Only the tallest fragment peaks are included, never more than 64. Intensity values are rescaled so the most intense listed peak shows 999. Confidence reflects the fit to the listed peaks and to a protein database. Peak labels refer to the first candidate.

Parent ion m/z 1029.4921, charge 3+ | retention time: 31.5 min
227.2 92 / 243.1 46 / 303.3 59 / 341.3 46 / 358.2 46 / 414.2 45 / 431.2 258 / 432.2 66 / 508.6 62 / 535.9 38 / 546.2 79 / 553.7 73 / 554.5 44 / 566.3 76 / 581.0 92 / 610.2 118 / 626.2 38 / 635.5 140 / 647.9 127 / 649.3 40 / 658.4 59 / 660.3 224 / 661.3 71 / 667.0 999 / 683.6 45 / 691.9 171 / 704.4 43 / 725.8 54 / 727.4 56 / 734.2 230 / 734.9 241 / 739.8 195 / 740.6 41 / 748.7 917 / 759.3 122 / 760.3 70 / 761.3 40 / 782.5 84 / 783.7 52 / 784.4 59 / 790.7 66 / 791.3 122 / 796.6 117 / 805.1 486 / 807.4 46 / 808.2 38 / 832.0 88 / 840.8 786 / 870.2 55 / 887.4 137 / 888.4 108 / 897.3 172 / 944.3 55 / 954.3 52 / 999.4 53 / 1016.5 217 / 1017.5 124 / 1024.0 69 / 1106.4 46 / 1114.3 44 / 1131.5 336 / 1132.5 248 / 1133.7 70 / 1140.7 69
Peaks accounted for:
- 227.2: b2
- 303.3: y2
- 341.3: b3
- 414.2: y3-NH3
- 431.2: y3
- 432.2: y3 M+1
- 546.2: y4
- 566.3: y9(2+)
- 581.0: b10(2+)
- 647.9: y10(2+)
- 660.3: y5
- 661.3: y5 M+1
- 667.0: b12(2+)
- 704.4: y11(2+)
- 734.2: b19(3+)
- 748.7: b13(2+)
- 759.3: y6
- 760.3: y6 M+1
- 796.6: y13(2+)
- 805.1: b14(2+)
- 807.4: b7
- 840.8: b15(2+)
- 887.4: y7
- 897.3: b16(2+)
- 944.3: b8
- 1016.5: y8
- 1017.5: y8 M+1
- 1131.5: y9
- 1132.5: y9 M+1
Likeliest peptide: IINQSNHHSEGDYIALYDEQVNDQKR, high
Formula: C131H200N40O47; Theoretical neutral mass: 3085.4490 Da; Precursor error: +1.8 ppm; Matched intensity: 71%; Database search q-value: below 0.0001; Protein: Nicotinate phosphoribosyltransferase (pncB, O32090); Position in protein: 368-393; Taxon: Bacillus subtilis; Neutral mass: 3085.454 Da; Residues the ladder does not order: Q4-H7, S9-E10, G11-D12, K25-R26

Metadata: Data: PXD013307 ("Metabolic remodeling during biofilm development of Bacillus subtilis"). Derived from Bacillus subtilis subsp. subtilis NCIB 3610 = ATCC 6051 = DSM 10. Recorded for this sample: strain: NCIB 3610; material: pellicle biofilm cells; time: 32 h. The digest was prepared with trypsin. Fragmentation = HCD. Fragment tolerance: 0.5 m/z.